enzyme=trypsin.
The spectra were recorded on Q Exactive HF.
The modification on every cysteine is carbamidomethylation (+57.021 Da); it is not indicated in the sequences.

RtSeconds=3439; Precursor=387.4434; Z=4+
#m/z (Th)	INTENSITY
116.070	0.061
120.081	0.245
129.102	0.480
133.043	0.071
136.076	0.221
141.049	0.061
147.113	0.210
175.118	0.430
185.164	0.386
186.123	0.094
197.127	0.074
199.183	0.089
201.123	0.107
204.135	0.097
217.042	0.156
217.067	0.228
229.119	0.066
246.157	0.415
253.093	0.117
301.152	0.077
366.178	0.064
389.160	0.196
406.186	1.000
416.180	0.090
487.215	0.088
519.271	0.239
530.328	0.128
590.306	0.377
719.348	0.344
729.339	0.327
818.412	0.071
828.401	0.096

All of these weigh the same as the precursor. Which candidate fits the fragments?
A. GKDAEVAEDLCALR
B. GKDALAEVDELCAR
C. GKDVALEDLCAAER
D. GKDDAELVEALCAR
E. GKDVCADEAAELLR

The answer is GKDDAELVEALCAR, option D. Matched b and y ions by option: 4 for A, 6 for B, 5 for C, 13 for D and 4 for E.

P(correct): 99%
Explained peaks: y3+ at 406.186 | y1+ at 175.118 | y2+ at 246.157 | y5+ at 590.306 | y6+ at 719.348 | b7+ at 729.339 | y4+ at 519.271 | y3-NH3+ at 389.160 | int. VE-CO at 201.123 | b8+ at 828.401 | b2+ at 186.123 | b4+ at 416.180 | b5+ at 487.215 | b3+ at 301.152 | imm(C(cam)) at 133.043 | y7+ at 818.412 | int. VE at 229.119